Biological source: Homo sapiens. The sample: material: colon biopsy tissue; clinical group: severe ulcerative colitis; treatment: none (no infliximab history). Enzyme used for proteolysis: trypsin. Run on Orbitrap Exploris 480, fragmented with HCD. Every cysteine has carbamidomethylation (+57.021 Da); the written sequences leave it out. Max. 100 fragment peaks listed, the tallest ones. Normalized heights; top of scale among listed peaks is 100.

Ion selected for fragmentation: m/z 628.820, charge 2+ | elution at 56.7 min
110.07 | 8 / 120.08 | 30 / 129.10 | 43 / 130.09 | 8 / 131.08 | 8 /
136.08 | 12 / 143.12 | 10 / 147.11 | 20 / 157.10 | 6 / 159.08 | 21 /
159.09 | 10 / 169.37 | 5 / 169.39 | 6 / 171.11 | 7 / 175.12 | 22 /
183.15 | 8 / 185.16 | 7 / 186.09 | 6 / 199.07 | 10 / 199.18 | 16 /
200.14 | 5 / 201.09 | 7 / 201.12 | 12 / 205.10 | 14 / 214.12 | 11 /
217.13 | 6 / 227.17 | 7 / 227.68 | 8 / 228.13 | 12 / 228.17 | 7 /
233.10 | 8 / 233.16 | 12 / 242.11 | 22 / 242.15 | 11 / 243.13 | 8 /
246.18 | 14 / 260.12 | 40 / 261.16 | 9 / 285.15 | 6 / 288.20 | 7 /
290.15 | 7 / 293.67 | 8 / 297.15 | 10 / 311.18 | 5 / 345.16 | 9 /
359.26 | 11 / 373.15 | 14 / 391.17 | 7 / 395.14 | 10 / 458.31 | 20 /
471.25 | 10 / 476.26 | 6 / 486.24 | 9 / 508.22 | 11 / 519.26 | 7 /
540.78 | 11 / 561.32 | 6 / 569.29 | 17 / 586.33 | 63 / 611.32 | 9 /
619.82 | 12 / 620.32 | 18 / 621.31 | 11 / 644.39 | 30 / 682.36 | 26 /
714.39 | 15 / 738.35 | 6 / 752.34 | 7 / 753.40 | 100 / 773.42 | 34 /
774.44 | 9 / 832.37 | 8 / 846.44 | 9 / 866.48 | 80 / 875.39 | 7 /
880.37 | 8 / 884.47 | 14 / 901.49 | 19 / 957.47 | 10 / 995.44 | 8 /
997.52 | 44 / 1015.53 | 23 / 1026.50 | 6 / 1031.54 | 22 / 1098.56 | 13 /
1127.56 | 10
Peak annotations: 147.11 = y1 +K, 246.18 = y2 +V, 359.26 = y3 +L, 682.36 = y5 +CY, 753.40 = y6 +A, 866.48 = y7 +L, 997.52 = y8 +M, 1098.56 = y9 +T, 159.08 = b2 +TG, 260.12 = b3 +T, 391.17 = b4 +M, 129.10 = y1-H2O, 130.09 = y1-NH3, 228.17 = y2-H2O, 540.78 = y9-H2O²⁺, 242.11 = b3-H2O, 373.15 = b4-H2O, 486.24 = b5-H2O, 880.37 = b8-H2O, 131.08 = a2, 345.16 = int LAC, 395.14 = int ACY, 508.22 = int LACY, 136.08 = Imm-Y
Assignment: TGTMLACYLVK
ID confidence: 99%
Formula: C55H93N13O16S2
Calculated mass: 1255.6305 Da
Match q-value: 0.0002
Source protein: Dual specificity protein phosphatase 23 (DUSP23, Q9BVJ7)
Position in protein: 102-112
Stretches of unproven order: T1-G2, C7-Y8